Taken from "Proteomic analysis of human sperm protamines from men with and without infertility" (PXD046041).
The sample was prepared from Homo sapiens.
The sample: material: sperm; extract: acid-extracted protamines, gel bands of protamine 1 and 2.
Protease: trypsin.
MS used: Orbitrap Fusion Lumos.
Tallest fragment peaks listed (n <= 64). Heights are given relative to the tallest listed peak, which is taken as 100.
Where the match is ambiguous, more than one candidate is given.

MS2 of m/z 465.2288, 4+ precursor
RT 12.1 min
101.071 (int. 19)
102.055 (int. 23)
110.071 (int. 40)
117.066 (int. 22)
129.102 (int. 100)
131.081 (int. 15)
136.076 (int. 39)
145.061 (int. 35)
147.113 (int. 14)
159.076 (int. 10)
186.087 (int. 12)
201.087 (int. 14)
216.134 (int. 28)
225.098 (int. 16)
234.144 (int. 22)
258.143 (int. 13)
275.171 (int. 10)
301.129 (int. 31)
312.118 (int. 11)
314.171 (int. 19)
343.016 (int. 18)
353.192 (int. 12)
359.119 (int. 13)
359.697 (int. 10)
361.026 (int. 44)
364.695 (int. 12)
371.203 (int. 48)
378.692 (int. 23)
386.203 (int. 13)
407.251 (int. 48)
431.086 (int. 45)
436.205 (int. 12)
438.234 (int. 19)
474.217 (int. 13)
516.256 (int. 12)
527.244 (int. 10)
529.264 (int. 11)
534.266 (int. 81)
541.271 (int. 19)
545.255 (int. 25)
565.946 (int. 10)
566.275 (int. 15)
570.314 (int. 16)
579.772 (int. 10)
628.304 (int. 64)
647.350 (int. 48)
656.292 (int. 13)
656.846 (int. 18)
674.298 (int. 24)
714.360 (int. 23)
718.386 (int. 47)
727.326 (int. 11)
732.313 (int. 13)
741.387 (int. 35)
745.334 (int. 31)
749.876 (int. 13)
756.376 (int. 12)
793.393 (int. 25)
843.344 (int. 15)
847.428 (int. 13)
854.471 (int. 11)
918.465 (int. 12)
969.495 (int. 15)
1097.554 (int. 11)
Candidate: SGQSADSKQDLLSHEQK
Confidence: 99%
Mods: none; Molecular formula: C75H124N24O31; Calculated mass: 1856.8864 Da; Matched intensity: 37%; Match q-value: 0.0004; Source protein: Semenogelin-2 (SEMG2, Q02383); Location: 527-543; Organism: Homo sapiens
Assignments: 101.071 (imm(Q)) | 102.055 (imm(E)) | 110.071 (imm(H)) | 117.066 (a2) | 129.102 (y1-18) | 145.061 (b2) | 147.113 (y1) | 258.143 (y2-17) | 275.171 (y2) | 386.203 (y3-18) | 438.234 (y11(3+)) | 529.264 (y14(3+)) | 541.271 (y4) | 628.304 (y5) | 656.846 (y11(2+)) | 714.360 (y12(2+)) | 741.387 (y6) | 749.876 (y13(2+)) | 793.393 (y14(2+)) | 854.471 (y7) | 969.495 (y8) | 1097.554 (y9)